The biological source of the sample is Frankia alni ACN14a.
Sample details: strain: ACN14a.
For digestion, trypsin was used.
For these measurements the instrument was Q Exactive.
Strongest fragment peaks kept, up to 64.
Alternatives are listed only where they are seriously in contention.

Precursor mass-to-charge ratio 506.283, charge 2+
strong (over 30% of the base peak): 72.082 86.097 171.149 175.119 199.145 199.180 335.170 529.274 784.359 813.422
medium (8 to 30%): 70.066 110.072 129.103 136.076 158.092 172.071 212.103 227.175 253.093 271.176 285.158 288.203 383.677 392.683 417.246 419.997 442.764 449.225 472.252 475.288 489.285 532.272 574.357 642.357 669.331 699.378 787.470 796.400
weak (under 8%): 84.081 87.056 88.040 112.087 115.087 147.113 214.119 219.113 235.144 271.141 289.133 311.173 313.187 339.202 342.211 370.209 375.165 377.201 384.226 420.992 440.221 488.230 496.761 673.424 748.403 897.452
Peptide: VVNGLGPAER
Estimated probability: 99%
Molecular formula: C43H74N14O14
Matched intensity: 57%
Bond coverage: 6 of 9
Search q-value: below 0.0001
Organism: Frankia alni
Peak identities: {"imm. P": 70.07, "imm. V": 72.08, "imm. L/I": 86.10, "imm. N": 87.06, "imm. R-NH3": 112.09, "y1-NH3": 158.09, "a2": 171.15, "NG internal": 172.07, "y1": 175.12, "b2": 199.15, "VN internal": 214.12, "VNG internal": 271.14, "NGL internal": 285.16, "b3": 313.19, "LGPA internal": 339.20, "a4": 342.21, "b4": 370.21, "VNGL internal": 384.23, "y4": 472.25, "y5": 529.27, "y6": 642.36, "y7": 699.38, "y8-NH3": 796.40, "y8": 813.42}
Apparently also in the isolation window: LLDHDELR (2+), giving b2 227.18, y2 288.20, y3 417.25, y4 532.27, y5 669.33, y6 784.36